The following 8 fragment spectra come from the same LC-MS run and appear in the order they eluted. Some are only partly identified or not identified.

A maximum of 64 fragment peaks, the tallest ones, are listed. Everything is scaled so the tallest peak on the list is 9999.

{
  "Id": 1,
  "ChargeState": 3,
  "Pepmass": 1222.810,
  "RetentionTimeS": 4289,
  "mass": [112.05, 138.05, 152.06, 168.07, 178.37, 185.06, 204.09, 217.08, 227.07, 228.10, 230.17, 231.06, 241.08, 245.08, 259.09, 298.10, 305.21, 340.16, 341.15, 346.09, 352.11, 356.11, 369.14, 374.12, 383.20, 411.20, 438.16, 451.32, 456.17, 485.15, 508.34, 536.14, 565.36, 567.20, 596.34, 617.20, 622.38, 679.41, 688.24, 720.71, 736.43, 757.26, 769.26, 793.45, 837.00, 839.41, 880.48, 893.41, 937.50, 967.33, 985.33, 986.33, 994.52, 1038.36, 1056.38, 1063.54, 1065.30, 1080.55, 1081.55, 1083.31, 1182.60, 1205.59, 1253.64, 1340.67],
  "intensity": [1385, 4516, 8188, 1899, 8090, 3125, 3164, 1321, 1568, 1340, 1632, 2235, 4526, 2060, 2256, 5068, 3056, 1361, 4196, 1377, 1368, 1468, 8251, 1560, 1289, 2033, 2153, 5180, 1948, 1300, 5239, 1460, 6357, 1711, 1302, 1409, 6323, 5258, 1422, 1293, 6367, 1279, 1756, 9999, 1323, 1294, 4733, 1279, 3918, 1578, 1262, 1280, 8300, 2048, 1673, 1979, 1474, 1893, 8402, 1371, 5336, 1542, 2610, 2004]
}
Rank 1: (+42.01)-ADS(+79.97)ASES(+79.97)DTDAAGGGPAAMQSSC(+57.02)SATSGGSGGGGGGK(+304.21)
P(correct): 0.40
Next best: (+42.01)-ADS(+79.97)ASESDT(+79.97)DAAGGGPAAMQSSC(+57.02)SATSGGSGGGGGGK(+304.21) (0.20); (+42.01)-ADS(+79.97)ASESDTDAAGGGPAAMQS(+79.97)SC(+57.02)SATSGGSGGGGGGK(+304.21) (0.10); (+42.01)-ADS(+79.97)AS(+79.97)ESDTDAAGGGPAAMQSSC(+57.02)SATSGGSGGGGGGK(+304.21) (0.10)
Observed mass: 3665.408 Da
Fragment annotation for the leading candidate: y7 (793.45) | y11 (1081.55) | y10 (994.52) | b4-H3PO4 (369.14) | y6 (736.43) | y3 (565.36) | y4 (622.38) | y12 (1182.60) | y5 (679.41) | y2 (508.34) | y1 (451.32) | b3-H3PO4 (298.10) | y8 (880.48) | y9 (937.50) | intact tag (305.21) | y13 (1253.64) | y14 (1340.67) | y11-H2O (1063.54) | b5-H3PO4 (456.17) | b5-H2O (536.14) | b10-H3PO4 (1083.31) | int(SE) (217.08) | y18-NH3++ (893.41)

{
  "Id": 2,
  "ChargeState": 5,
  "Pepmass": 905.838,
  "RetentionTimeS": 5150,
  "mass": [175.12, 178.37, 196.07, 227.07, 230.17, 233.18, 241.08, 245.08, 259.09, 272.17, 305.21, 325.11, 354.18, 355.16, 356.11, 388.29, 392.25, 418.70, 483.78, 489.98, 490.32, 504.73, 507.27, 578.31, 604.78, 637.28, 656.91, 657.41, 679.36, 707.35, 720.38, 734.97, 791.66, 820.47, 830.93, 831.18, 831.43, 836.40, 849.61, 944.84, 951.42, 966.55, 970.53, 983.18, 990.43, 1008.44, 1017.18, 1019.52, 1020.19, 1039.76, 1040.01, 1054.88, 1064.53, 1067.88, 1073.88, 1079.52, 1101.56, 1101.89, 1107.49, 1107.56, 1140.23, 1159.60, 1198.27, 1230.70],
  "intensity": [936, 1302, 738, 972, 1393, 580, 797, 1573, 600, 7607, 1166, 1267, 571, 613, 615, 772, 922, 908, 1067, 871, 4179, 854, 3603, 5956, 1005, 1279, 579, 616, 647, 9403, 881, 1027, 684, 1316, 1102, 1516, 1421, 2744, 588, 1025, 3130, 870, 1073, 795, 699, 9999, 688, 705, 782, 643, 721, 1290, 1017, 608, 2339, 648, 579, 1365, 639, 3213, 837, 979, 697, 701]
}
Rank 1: (+304.21)-SDAEEDGVTGSQDEEDSK(+304.21)PK(+304.21)AEEDEILNRS(+79.97)PR
P(correct): 0.90
PTMs: a TMTpro tag on the N-terminus, a TMTpro tag on K18, a TMTpro tag on K20 and phosphorylation on S30 | Observed mass: 4524.154 Da
Fragment annotation: b7 (1008.44) | b4 (707.35) | y2 (272.17) | b3 (578.31) | b2 (507.27) | b6 (951.42) | b5 (836.40) | int(ED) (245.08) | intact tag (305.21) | y14-H3PO4++ (970.53) | y8-H3PO4++ (483.78) | y8 (1064.53) | int(ED-H2O) (227.07) | y1 (175.12) | b1 (392.25) | y8-H3PO4 (966.55) | y24+++ (1140.23) | int(EE-H2O) (241.08) | y14++ (1019.52) | b7-H2O (990.43) | a4 (679.36) | y5++ (355.16) | int(EE) (259.09)

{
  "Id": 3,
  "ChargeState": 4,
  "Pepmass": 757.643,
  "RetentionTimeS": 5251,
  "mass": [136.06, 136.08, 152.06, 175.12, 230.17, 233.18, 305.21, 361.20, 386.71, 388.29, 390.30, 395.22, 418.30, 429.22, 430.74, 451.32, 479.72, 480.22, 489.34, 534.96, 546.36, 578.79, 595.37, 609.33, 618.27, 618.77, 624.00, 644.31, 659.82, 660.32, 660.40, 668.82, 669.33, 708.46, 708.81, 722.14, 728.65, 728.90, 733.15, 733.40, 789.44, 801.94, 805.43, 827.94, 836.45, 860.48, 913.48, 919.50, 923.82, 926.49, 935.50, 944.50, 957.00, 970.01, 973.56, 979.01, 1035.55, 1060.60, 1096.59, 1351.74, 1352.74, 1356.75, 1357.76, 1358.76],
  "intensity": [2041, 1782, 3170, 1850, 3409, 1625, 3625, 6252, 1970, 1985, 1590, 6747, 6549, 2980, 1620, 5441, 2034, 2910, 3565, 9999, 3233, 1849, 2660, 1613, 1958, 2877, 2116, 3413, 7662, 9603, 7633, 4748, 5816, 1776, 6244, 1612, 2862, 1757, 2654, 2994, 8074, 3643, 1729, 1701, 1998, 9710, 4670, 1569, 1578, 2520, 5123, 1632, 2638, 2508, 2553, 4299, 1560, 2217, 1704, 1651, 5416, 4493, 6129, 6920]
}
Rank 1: (+304.21)-LAGNEALSPTS(+79.97)PSK(+304.21)EGRPGEWR
P(correct): 0.95
PTMs: a TMTpro tag on the N-terminus, phosphorylation on S11 and a TMTpro tag on K14 | Observed mass: 3026.543 Da
Fragment annotation: y11+++ (534.96) | b6 (860.48) | b5 (789.44) | b4 (660.40) | b1 (418.30) | y2 (361.20) | y14-H3PO4++ (935.50) | y15-H3PO4++ (979.01) | y11++ (801.94) | intact tag (305.21) | b2 (489.34) | y5 (644.31) | b3 (546.36) | p-H3PO4++++ M+1 (733.40) | y7++ (429.22) | p-H3PO4++++ (733.15) | b7 (973.56) | b8 (1060.60) | y12-H3PO4++ (836.45) | y1 (175.12) | a1 (390.30) | y16-H3PO4++ (1035.55)

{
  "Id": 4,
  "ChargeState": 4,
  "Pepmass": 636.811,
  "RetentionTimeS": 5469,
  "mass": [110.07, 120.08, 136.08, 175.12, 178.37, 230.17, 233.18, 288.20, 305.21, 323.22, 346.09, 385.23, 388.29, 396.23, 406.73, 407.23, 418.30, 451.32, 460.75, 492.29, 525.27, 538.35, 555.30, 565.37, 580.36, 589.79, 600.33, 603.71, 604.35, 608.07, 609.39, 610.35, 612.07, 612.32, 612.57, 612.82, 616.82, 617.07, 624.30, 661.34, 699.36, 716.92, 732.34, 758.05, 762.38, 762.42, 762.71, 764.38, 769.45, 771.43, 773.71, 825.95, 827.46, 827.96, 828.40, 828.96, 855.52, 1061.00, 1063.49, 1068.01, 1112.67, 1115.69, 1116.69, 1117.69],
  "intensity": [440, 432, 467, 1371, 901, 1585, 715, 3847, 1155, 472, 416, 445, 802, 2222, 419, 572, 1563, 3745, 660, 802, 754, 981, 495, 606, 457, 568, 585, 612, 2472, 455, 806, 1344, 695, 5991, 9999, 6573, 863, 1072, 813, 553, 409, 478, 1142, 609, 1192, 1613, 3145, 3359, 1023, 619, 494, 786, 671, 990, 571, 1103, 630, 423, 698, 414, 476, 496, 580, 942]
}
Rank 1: (+304.21)-MK(+304.21)DTDS(+79.97)EEEIREAFR
P(correct): 0.98
PTMs: a TMTpro tag on the N-terminus, a TMTpro tag on K2 and phosphorylation on S6 | Observed mass: 2543.215 Da
Fragment annotation: p-H3PO4++++ M+1 (612.57) | p-H3PO4++++ M+2 (612.82) | p-H3PO4++++ (612.32) | y6++ (396.23) | y1 (175.12) | intact tag (305.21) | y12-H3PO4++ (732.34) | y10-H3PO4++ (624.30) | b3++ (492.29) | y8++ (525.27) | y7++ (460.75) | b5++ (600.33) | b9-H3PO4++ (828.40) | y9++ (589.79) | y5-NH3 (661.34) | Imm-F (120.08) | b7-H3PO4++ (699.36)

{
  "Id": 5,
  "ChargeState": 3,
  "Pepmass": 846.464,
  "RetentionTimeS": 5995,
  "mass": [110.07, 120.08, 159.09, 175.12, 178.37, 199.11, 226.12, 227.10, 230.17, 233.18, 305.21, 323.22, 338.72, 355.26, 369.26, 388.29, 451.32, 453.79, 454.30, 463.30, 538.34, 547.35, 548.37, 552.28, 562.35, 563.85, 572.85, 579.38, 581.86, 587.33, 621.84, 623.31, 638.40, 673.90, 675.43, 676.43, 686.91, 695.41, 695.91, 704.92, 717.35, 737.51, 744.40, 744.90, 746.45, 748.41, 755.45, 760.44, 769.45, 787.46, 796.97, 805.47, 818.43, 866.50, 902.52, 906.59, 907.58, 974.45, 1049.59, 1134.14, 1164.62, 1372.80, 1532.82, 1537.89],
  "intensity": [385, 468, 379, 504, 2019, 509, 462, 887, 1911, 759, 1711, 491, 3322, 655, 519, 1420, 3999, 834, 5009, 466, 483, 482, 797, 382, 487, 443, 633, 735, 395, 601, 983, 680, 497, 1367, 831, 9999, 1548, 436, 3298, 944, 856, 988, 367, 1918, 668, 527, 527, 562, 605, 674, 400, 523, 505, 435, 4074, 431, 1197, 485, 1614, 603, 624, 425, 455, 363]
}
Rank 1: (+304.21)-K(+304.21)TS(+79.97)PASLDFPEPQK(+304.21)
P(correct): 0.98
PTMs: a TMTpro tag on the N-terminus, a TMTpro tag on K1, phosphorylation on S3 and a TMTpro tag on K14 | Observed mass: 2536.370 Da
Fragment annotation: y3 (676.43) | b3-H3PO4++ (454.30) | y5 (902.52) | y1 (451.32) | y3++ (338.72) | b8-H3PO4++ (695.91) | b8++ (744.90) | intact tag (305.21) | y6 (1049.59) | b3-H3PO4 (907.58) | b1 (737.51) | b6-H2O++ (621.84) | int(PE) (227.10) | y2 (579.38) | y4-H2O (787.46) | y7 (1164.62) | b9-H3PO4++ (769.45) | b5++ (587.33) | y4 (805.47) | b1++ (369.26) | int(PE-CO) (199.11) | b9++ (818.43) | b7-H3PO4++ (638.40) | y2-NH3 (562.35) | b5-H3PO4++ (538.34) | Imm-F (120.08) | int(PQ) (226.12) | y11 (1532.82) | b6-H3PO4++ (581.86) | b9-H3PO4 (1537.89)

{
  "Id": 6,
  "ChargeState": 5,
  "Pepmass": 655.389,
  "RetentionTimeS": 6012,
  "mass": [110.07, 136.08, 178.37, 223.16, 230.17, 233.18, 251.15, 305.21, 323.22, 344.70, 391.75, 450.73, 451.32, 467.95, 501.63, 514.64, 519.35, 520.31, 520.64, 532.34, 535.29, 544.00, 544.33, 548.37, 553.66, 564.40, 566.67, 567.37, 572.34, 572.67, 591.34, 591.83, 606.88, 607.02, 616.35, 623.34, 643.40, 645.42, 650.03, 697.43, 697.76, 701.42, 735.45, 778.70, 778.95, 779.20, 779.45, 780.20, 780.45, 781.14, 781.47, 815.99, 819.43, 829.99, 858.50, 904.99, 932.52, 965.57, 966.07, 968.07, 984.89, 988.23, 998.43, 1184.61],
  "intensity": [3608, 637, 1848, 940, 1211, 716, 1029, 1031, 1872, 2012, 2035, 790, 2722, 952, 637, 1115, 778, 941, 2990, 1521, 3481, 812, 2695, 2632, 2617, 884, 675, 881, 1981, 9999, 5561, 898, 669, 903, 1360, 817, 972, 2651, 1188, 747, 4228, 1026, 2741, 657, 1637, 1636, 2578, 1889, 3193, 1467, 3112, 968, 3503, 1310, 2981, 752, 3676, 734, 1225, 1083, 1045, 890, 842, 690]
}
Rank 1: (+304.21)-TGQPMIHIYLDK(+304.21)ETGK(+304.21)PK(+304.21)
P(correct): 0.99
PTMs: a TMTpro tag on the N-terminus, a TMTpro tag on K12, a TMTpro tag on K16 and a TMTpro tag on K18 | Observed mass: 3271.909 Da
Fragment annotation: b3 (591.34) | y10+++ (697.76) | b6 (932.52) | Imm-H (110.07) | b5 (819.43) | b7++ (535.29) | y12+++ M+1 (781.47) | y11+++ (735.45) | y1 (451.32) | y2 (548.37) | y12+++ (781.14) | intact tag (305.21) | y9+++ (643.40) | b8++ (591.83) | y7+++ (567.37) | y4++ (519.35) | Imm-Y (136.08)

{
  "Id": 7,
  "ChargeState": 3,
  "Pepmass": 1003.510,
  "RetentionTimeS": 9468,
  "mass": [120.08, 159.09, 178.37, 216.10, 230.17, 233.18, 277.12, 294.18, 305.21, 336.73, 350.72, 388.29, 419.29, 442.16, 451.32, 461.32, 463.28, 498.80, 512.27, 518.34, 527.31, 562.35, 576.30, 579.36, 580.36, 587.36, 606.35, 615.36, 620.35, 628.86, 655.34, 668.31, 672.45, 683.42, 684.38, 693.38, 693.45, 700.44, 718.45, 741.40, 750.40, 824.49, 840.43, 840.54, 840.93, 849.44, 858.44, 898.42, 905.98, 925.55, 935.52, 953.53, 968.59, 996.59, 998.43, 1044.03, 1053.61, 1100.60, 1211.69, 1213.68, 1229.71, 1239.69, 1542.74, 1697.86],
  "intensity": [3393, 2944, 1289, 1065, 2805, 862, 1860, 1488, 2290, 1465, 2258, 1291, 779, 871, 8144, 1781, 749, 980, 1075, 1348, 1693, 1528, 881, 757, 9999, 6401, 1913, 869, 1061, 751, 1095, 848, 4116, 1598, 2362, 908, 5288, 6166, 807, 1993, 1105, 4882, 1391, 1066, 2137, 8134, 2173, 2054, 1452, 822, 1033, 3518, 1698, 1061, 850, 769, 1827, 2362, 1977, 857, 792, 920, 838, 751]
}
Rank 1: (+304.21)-RGS(+79.97)LPAGAGWQNTDLFEMIEK(+304.21)
P(correct): 0.99
PTMs: a TMTpro tag on the N-terminus, phosphorylation on S3 and a TMTpro tag on K21 | Observed mass: 3007.508 Da
Fragment annotation: y2 (580.36) | y1 (451.32) | b14-H3PO4++ (849.44) | b3-H3PO4 (587.36) | b4-H3PO4 (700.44) | y3 (693.45) | y4 (824.49) | y5 (953.53) | Imm-F (120.08) | Imm-W (159.09) | b11-H3PO4++ (684.38) | y6 (1100.60) | intact tag (305.21) | b4-H3PO4++ (350.72) | b14++ (898.42) | b12-H3PO4++ (741.40) | int(FE) (277.12) | b9-H3PO4 (1053.61) | b1 (461.32) | b9-H3PO4++ (527.31) | y2-H2O (562.35) | b3-H3PO4++ (294.18) | b15-H3PO4++ (905.98) | b2 (518.34) | b7++ (512.27) | int(NT) (216.10) | b10-H3PO4++ (620.35) | b8-H3PO4 (996.59) | y5-H2O (935.52) | b8-H3PO4++ (498.80) | b10-H3PO4 (1239.69) | b9++ (576.30) | y7 (1213.68) | b3-NH3 (668.31) | b7-H3PO4 (925.55) | b17-H3PO4++ (1044.03) | b14-H3PO4 (1697.86) | b7-H3PO4++ (463.28)

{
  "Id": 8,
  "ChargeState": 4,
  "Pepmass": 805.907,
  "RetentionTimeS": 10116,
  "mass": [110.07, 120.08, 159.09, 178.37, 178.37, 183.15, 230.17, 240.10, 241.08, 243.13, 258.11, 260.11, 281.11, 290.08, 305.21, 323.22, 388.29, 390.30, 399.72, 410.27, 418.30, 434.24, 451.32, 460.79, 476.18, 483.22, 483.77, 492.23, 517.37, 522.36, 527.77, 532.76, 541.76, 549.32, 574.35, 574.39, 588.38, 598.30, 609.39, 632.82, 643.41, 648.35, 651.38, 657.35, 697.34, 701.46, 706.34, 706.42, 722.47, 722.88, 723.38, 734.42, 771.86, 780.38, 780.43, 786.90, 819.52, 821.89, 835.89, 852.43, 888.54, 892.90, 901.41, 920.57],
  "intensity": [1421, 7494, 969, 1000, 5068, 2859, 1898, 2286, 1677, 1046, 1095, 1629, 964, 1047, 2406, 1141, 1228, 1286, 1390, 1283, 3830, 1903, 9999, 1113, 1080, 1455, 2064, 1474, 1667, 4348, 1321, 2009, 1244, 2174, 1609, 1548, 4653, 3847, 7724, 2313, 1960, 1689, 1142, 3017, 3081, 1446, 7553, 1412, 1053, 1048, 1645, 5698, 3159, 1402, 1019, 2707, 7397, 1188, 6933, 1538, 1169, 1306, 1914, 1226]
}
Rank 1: (+304.21)-S(+79.97)SISHSVLSEMQMIEQETPLSAK(+304.21)
P(correct): 0.50
Next best: (+304.21)-SS(+79.97)ISHSVLSEMQMIEQETPLSAK(+304.21) (0.40); (+304.21)-SSIS(+79.97)HSVLSEMQMIEQETPLSAK(+304.21) (0.10)
Observed mass: 3219.599 Da
Fragment annotation for the leading candidate: y1 (451.32) | y3 (609.39) | b10++ (706.34) | y5 (819.52) | b12++ (835.89) | y2 (522.36) | b8++ (598.30) | b11++ (771.86) | b10-H2O++ (697.34) | b10-H3PO4++ (657.35) | b12-H3PO4++ (786.90) | intact tag (305.21) | b9-H2O++ (632.82) | int(EQ-H2O) (240.10) | b8-H3PO4++ (549.32) | b7-H2O++ (532.76) | b13++ (901.41) | b11-H3PO4++ M+1 (723.38) | int(MQ) (260.11) | b3-H3PO4 (574.35) | b13-H3PO4++ (852.43) | b6++ (492.23) | b6-H2O++ (483.22) | Imm-H (110.07) | b5-H3PO4++ (399.72) | b13-NH3++ (892.90) | y5++ (410.27) | b7++ (541.76) | y6 (920.57) | y6++ (460.79) | int(EQ) (258.11) | int(SEMQ) (476.18) | y4 (722.47) | b11-H3PO4++ (722.88) | int(IE) (243.13)

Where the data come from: The sample derives from Mus musculus. The sample: material: pancreas tissue; extract: phosphopeptide enrichment (Fe-NTA). Digestion enzyme: trypsin. Fragment spectra were generated by HCD and measured on Orbitrap Fusion Lumos.